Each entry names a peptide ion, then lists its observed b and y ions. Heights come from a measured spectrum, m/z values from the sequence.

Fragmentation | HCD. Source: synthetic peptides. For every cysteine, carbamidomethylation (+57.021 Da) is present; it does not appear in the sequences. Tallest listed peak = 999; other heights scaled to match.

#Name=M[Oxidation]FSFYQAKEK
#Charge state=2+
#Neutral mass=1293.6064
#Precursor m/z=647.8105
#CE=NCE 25
(147.113, 163) y1
(276.155, 174) y2
(295.111, 708) b2
(382.143, 257) b3
(383.708, 6) y6(2+)
(404.250, 135) y3
(457.243, 16) y7(2+)
(475.287, 198) y4
(500.759, 147) y8(2+)
(510.236, 10) b8(2+)
(529.212, 45) b4
(574.293, 57) y9(2+)
(574.758, 31) b9(2+)
(603.346, 206) y5
(692.275, 51) b5
(766.409, 376) y6
(820.333, 40) b6
(891.371, 63) b7
(913.478, 414) y7
(1000.510, 999) y8
(1019.466, 33) b8
(1147.578, 136) y9
(1148.508, 61) b9
$$$$

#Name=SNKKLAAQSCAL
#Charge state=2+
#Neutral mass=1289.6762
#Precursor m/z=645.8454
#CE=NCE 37
(132.102, 884) y1
(202.082, 605) b2
(203.139, 999) y2
(330.177, 329) b3
(357.219, 167) b7(2+)
(363.170, 652) y3
(421.248, 355) b8(2+)
(450.202, 161) y4
(458.272, 448) b4
(464.764, 410) b9(2+)
(544.779, 199) b10(2+)
(571.356, 816) b5
(642.393, 953) b6
(713.430, 924) b7
(841.489, 637) b8
(928.521, 422) b9
(961.514, 280) y9
(1088.552, 171) b10
(1089.609, 112) y10
$$$$

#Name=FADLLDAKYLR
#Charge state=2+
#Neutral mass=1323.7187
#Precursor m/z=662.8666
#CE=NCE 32
(175.119, 143) y1
(219.113, 277) b2
(288.203, 48) y2
(325.703, 22) y5(2+)
(334.140, 999) b3
(383.216, 59) y6(2+)
(439.758, 119) y7(2+)
(447.224, 193) b4
(451.266, 175) y3
(496.300, 262) y8(2+)
(553.814, 355) y9(2+)
(560.308, 50) b5
(579.361, 152) y4
(589.332, 254) y10(2+)
(650.398, 494) y5
(675.335, 26) b6
(746.372, 13) b7
(765.425, 954) y6
(878.509, 739) y7
(991.594, 212) y8
(1037.530, 15) b9
(1106.620, 424) y9
(1150.614, 19) b10
(1177.658, 85) y10
$$$$

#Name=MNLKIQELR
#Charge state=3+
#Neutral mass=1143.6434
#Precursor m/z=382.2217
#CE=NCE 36
(175.119, 370) y1
(246.091, 60) b2
(288.203, 623) y2
(329.698, 8) y5(2+)
(359.175, 10) b3
(393.745, 149) y6(2+)
(417.246, 204) y3
(507.309, 2) y8(2+)
(545.304, 653) y4
(658.388, 999) y5
(786.483, 355) y6
(899.567, 21) y7
$$$$

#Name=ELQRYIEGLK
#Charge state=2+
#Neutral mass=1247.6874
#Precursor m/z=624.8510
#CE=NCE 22
(147.113, 610) y1
(260.197, 116) y2
(317.218, 999) y3
(446.261, 230) y4
(495.256, 255) b8(2+)
(551.798, 120) b9(2+)
(560.330, 448) y9(2+)
(690.357, 102) b5
(803.441, 310) b6
(932.484, 832) b7
(989.505, 382) b8
(1102.589, 953) b9
$$$$

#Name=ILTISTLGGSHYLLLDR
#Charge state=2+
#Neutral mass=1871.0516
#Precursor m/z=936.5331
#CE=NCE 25
(175.119, 200) y1
(227.175, 140) b2
(290.146, 117) y2
(328.223, 284) b3
(403.230, 146) y3
(441.307, 62) b4
(516.314, 178) y4
(528.339, 51) b5
(622.338, 25) b12(2+)
(622.343, 25) y11(2+)
(629.387, 169) b6
(629.398, 169) y5
(672.867, 58) y12(2+)
(716.383, 214) y13(2+)
(742.471, 62) b7
(772.925, 169) y14(2+)
(792.461, 118) y6
(823.449, 457) y15(2+)
(879.991, 102) y16(2+)
(929.520, 171) y7
(943.546, 29) b10
(1016.552, 88) y8
(1073.574, 309) y9
(1080.605, 50) b11
(1130.595, 999) y10
(1243.668, 353) b12
(1243.679, 353) y11
(1344.727, 195) y12
(1356.752, 85) b13
(1431.759, 381) y13
(1469.836, 79) b14
(1544.843, 51) y14
(1582.920, 53) b15
(1645.891, 53) y15
(1697.947, 81) b16
$$$$

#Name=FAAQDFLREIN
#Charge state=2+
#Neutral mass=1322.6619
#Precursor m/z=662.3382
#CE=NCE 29
(133.061, 330) y1
(219.113, 999) b2
(246.145, 69) y2
(290.150, 248) b3
(375.187, 13) y3
(418.208, 85) b4
(475.248, 89) b8(2+)
(517.767, 41) y8(2+)
(531.289, 279) y4
(533.235, 65) b5
(539.769, 281) b9(2+)
(553.285, 21) y9(2+)
(644.373, 215) y5
(680.304, 18) b6
(791.441, 362) y6
(906.468, 757) y7
(949.489, 54) b8
(1034.526, 328) y8
(1078.532, 259) b9
(1105.564, 532) y9
(1176.601, 136) y10
(1191.616, 100) b10
$$$$

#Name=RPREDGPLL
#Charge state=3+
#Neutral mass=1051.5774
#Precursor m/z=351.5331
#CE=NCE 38
(132.102, 234) y1
(205.635, 32) b3(2+)
(254.161, 57) b2
(270.156, 77) b4(2+)
(327.670, 999) b5(2+)
(356.180, 338) b6(2+)
(404.707, 90) b7(2+)
(410.262, 7) b3
(461.249, 8) b8(2+)
(539.305, 10) b4
(654.332, 12) b5
(711.353, 10) b6
$$$$

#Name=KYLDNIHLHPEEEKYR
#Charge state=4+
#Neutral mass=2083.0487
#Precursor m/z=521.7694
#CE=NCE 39
(175.119, 999) y1
(199.111, 349) y4(3+)
(292.166, 49) b2
(338.182, 319) y2
(405.250, 54) b3
(442.735, 38) b7(2+)
(466.277, 308) y3
(475.733, 542) y7(2+)
(484.253, 39) y11(3+)
(499.277, 42) b8(2+)
(520.277, 92) b4
(544.262, 268) y8(2+)
(595.320, 294) y4
(598.304, 95) y14(3+)
(616.333, 41) b10(2+)
(669.333, 220) y10(2+)
(724.362, 602) y5
(725.875, 58) y11(2+)
(747.404, 100) b6
(840.410, 253) y13(2+)
(853.405, 359) y6
(884.462, 96) b7
(896.952, 76) y14(2+)
(950.458, 854) y7
(997.547, 61) b8
(1087.517, 310) y8
(1200.601, 125) y9
$$$$

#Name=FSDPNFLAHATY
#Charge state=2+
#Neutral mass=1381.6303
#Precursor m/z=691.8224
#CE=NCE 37
(182.081, 647) y1
(235.108, 428) b2
(283.129, 391) y2
(350.135, 254) b3
(354.166, 54) y3
(411.711, 14) y7(2+)
(491.225, 999) y4
(517.259, 115) y9(2+)
(561.230, 135) b5
(562.262, 456) y5
(675.346, 182) y6
(708.299, 58) b6
(821.383, 18) b7
(822.414, 177) y7
(892.420, 36) b8
(936.457, 136) y8
(1033.510, 237) y9
(1148.537, 37) y10
(1235.569, 35) y11
$$$$

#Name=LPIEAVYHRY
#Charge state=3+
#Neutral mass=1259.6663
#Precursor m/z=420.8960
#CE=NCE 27
(182.081, 34) y1
(211.144, 338) b2
(238.124, 72) y3(2+)
(319.656, 138) y4(2+)
(324.228, 7) b3
(338.182, 122) y2
(369.190, 53) y5(2+)
(404.709, 185) y6(2+)
(453.271, 15) b4
(469.230, 484) y7(2+)
(475.241, 411) y3
(524.308, 44) b5
(525.772, 663) y8(2+)
(574.298, 999) y9(2+)
(623.376, 13) b6
(638.305, 510) y4
(737.373, 188) y5
(808.410, 323) y6
(937.453, 458) y7
(1050.537, 73) y8
$$$$

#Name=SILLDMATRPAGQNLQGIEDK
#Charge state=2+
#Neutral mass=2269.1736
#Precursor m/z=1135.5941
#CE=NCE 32
(147.113, 356) y1
(201.123, 697) b2
(262.140, 652) y2
(314.207, 799) b3
(391.182, 540) y3
(427.292, 113) b4
(504.266, 216) y4
(542.318, 175) b5
(561.288, 999) y5
(677.861, 68) b13(2+)
(689.346, 294) y6
(744.396, 93) b7
(791.424, 106) b15(2+)
(799.418, 103) y15(2+)
(802.430, 171) y7
(864.939, 635) y16(2+)
(883.965, 115) b17(2+)
(916.473, 122) y8
(922.452, 98) y17(2+)
(978.994, 192) y18(2+)
(1001.545, 801) b9
(1035.536, 273) y19(2+)
(1101.553, 49) y10
(1169.635, 208) b11
(1226.656, 97) b12
(1269.643, 468) y12
(1354.715, 157) b13
(1425.745, 107) y13
(1468.758, 194) b14
(1526.792, 150) y14
(1581.842, 365) b15
(1597.829, 146) y15
(1709.900, 412) b16
(1728.870, 68) y16
(1766.922, 81) b17
(1843.897, 162) y17
(1880.006, 211) b18
$$$$